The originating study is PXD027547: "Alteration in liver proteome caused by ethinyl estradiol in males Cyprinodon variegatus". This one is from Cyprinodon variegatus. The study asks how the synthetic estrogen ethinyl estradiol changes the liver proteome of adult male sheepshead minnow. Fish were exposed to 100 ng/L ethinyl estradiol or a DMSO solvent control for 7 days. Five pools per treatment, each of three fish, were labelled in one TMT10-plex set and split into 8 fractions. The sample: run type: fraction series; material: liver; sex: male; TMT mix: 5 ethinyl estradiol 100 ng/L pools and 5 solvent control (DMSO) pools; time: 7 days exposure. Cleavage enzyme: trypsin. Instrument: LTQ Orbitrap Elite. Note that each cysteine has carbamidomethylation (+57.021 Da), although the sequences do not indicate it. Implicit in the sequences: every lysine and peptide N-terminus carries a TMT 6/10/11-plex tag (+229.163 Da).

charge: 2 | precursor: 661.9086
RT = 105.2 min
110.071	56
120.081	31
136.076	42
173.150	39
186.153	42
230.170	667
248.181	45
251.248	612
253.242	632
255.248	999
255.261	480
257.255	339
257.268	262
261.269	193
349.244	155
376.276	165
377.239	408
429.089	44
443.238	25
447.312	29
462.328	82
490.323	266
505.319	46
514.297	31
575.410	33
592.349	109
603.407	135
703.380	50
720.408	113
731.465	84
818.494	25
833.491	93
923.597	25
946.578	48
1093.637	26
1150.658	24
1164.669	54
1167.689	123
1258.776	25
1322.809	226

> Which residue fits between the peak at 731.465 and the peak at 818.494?
Between the peaks lies a gap of 87.029, matching serine (S), for which the residue mass is 87.032.

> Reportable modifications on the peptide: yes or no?
None.

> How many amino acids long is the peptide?
Residue count: 7.

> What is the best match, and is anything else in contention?
FIIQSEK
How sure: 0.99
Also possible: none in contention

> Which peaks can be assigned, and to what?
| m/z | ion |
|---|---|
| 376.276 | y1 |
| 505.319 | y2 |
| 592.349 | y3 |
| 720.408 | y4 |
| 833.491 | y5 |
| 946.578 | y6 |
| 377.239 | b1 |
| 490.323 | b2 |
| 603.407 | b3 |
| 731.465 | b4 |
| 818.494 | b5 |
| 703.380 | y4-NH3 |
| 349.244 | a1 |
| 462.328 | a2 |
| 575.410 | a3 |
| 1322.809 | prec |
| 120.081 | imm(F) |
| 230.170 | whole tag |

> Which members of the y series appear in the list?
y1, y2, y3, y4, y5 and y6.

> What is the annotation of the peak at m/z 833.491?
m/z 833.491 = y5; the last 5 residues (IQSEK), charge 1+.